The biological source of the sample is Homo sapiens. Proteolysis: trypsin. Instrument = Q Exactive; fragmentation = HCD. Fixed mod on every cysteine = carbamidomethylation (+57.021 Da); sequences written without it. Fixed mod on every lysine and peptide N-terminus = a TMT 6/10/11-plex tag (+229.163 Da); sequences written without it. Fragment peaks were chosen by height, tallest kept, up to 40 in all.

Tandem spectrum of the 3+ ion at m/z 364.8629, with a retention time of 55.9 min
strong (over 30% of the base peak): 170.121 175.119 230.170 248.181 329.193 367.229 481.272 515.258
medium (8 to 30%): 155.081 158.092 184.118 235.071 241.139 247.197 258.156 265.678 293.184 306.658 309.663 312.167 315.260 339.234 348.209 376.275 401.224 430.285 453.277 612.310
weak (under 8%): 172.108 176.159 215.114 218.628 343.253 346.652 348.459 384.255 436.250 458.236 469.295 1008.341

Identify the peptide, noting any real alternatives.
HNPGEPGR (very high, 99%)

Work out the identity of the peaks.
y1 = 175.119; y3 = 329.193; y4 = 458.236; y5 = 515.258; y6 = 612.310; y6²⁺ = 306.658; b1 = 367.229; b1²⁺ = 184.118; b2 = 481.272; b2²⁺ = 241.139; y1-NH3 = 158.092; y2-NH3 = 215.114; y3-NH3 = 312.167; b4-NH3²⁺ = 309.663; a1 = 339.234; a2 = 453.277; int(PG) = 155.081; tag ion = 230.170

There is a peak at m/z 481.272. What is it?
The ion observed at m/z 481.272 is b2. It represents the first 2 residues (HN), charge 1+.

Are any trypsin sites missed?
No, none.

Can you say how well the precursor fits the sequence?
Theory gives m/z 364.8631; the error is then -0.6 ppm.